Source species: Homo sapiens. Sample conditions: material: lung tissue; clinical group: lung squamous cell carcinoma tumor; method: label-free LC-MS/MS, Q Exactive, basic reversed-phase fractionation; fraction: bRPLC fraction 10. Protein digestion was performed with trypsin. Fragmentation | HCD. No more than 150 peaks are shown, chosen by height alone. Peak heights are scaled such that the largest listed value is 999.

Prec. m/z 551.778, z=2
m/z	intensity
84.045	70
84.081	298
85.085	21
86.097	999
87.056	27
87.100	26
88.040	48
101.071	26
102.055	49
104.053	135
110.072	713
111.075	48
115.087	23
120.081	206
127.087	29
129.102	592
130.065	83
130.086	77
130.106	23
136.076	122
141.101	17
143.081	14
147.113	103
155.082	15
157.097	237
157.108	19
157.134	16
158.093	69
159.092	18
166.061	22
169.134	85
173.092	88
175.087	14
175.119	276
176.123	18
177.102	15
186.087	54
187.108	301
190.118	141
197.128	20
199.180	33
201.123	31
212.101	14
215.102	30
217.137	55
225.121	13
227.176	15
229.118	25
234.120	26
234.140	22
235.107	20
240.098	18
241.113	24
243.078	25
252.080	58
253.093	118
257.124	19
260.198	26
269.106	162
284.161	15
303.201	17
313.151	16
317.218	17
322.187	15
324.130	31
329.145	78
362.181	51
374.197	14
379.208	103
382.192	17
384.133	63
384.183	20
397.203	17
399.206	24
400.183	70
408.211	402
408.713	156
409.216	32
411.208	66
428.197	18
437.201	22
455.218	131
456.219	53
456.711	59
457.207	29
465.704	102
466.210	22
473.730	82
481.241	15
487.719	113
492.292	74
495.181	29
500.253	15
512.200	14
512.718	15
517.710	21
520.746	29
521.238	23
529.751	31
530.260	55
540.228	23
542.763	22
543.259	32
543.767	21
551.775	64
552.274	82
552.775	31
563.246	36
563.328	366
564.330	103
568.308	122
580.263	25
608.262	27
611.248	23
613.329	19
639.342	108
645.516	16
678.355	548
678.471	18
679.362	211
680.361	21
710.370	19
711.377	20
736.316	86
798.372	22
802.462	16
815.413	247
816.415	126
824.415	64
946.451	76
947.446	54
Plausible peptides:
1. (carb)-IMHDAIGFR: confident, 99%
Share of listed intensity explained: 63%
Source protein: Bis(monoacylglycero)phosphate synthase CLN5 (CLN5, O75503)
Location: 115-123
Taxon: Homo sapiens
Measured neutral mass: 1101.541 Da
Peak annotations: 86.097 is Imm-L/I | 87.100 is Imm-L/I isotope | 88.040 is Imm-D | 104.053 is Imm-M | 110.072 is Imm-H | 111.075 is Imm-H isotope | 120.081 is Imm-F | 129.102 is a1 | 130.106 is a1 isotope | 157.097 is b1 | 157.108 is y1-18 | 158.093 is y1-17 | 175.119 is y1 | 176.123 is y1 isotope | 241.113 is internal MH-28 | 253.093 is internal HD | 269.106 is internal MH | 322.187 is y2 | 324.130 is internal HDA | 362.181 is y3-17 | 379.208 is y3 | 384.133 is internal MHD | 397.203 is a3 | 399.206 is y7-18^2+ | 408.211 is y7^2+ | 408.713 is y7^2+ isotope | 409.216 is y7^2+ 2nd isotope | 473.730 is y8^2+ | 492.292 is y4 | 540.228 is b4 | 543.259 is parent-17^2+ | 551.775 is parent^2+ | 552.274 is parent^2+ isotope | 552.775 is parent^2+ 2nd isotope | 563.328 is y5 | 564.330 is y5 isotope | 678.355 is y6 | 679.362 is y6 isotope | 680.361 is y6 2nd isotope | 815.413 is y7 | 816.415 is y7 isotope | 946.451 is y8 | 947.446 is y8 isotope